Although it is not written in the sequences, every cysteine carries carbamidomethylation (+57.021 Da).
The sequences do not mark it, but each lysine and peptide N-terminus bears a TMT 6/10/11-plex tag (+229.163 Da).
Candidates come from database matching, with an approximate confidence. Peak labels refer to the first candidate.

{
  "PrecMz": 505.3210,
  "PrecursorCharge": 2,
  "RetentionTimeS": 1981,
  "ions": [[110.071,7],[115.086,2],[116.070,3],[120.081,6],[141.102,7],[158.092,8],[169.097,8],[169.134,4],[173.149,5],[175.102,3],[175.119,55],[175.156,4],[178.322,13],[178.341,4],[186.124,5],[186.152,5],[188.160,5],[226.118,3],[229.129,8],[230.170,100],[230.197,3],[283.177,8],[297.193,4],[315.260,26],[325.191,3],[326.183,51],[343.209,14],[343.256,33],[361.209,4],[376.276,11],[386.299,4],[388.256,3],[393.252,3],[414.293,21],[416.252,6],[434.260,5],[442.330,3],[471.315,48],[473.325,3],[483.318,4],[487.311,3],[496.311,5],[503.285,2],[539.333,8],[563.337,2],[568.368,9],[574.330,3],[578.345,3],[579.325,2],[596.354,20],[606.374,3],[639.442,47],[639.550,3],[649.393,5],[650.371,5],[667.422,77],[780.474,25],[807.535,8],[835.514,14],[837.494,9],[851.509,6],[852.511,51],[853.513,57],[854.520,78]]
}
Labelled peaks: y1 +R = 175.119; y3 +PA = 343.209; y5 +PV = 539.333; y6 +G = 596.354; b1 +L = 343.256; b2 +A = 414.293; b3 +G = 471.315; b4 +P = 568.368; y1-NH3 = 158.092; y2-NH3 = 229.129; y3-NH3 = 326.183; y6-NH3 = 579.325; y7-NH3 = 650.371; a1 = 315.260; a2 = 386.299; internal PA-CO = 141.102; internal PA = 169.097; internal AGP = 226.118; internal AGPV = 325.191; intact tag = 230.170
Rank 1: LAGPVPAR
Match confidence: very strong
Also possible: none found
Molecular formula: C43[13C]4H81N12[15N]O11; Mass error: -0.8 ppm; Bonds covered: 6 of 7; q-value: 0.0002; Species: Homo sapiens; Measured neutral mass: 1008.627 Da

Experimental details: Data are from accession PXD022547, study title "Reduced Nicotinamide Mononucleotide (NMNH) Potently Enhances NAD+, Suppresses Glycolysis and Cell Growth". Sampled organism(s): Homo sapiens. Sample details: material: cultured cells. Digestion was done with trypsin. Fragmentation: HCD; instrument: Orbitrap Fusion Lumos.